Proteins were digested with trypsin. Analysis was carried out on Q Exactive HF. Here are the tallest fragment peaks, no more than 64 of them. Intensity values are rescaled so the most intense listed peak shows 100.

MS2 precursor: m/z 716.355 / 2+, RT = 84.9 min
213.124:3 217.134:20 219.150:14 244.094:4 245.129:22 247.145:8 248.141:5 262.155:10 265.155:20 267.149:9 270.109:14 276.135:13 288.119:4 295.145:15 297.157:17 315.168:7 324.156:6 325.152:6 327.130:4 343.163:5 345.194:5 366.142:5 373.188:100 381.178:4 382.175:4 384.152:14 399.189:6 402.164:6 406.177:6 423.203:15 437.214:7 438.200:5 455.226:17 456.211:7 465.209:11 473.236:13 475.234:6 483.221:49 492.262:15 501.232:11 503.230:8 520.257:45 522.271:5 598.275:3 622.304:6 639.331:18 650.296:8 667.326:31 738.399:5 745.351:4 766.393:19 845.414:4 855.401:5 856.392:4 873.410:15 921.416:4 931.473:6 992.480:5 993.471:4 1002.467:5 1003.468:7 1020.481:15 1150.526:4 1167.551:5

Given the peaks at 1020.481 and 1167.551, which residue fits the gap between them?
Spacing 147.070 -> phenylalanine (F), residue mass 147.068.

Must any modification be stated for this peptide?
None.

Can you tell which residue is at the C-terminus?
The residue is phenylalanine (F).

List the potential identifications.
{"GTEGGVPFQFFVF": 0.99}

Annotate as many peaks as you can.
373.19 internal PFQ, 483.22 b6-18, 520.26 internal PFQF, 667.33 internal PFQFF, 265.16 y2, 766.39 internal PFQFFV, 873.41 b9, 423.20 internal FQF, 1020.48 b10, 270.11 b3-18, 384.15 b5-18, 473.24 a6, 501.23 b6, 247.15 y2-18, 931.47 y7, 402.16 b5, 1167.55 b11, 343.16 internal EGGV, 1002.47 b10-18, 992.48 a10, 855.40 b9-18, 522.27 internal QFFV, 244.09 internal EGG, 856.39 b9-17, 327.13 b4-18, 745.35 b8, 845.41 a9, 1150.53 b11-17, 288.12 b3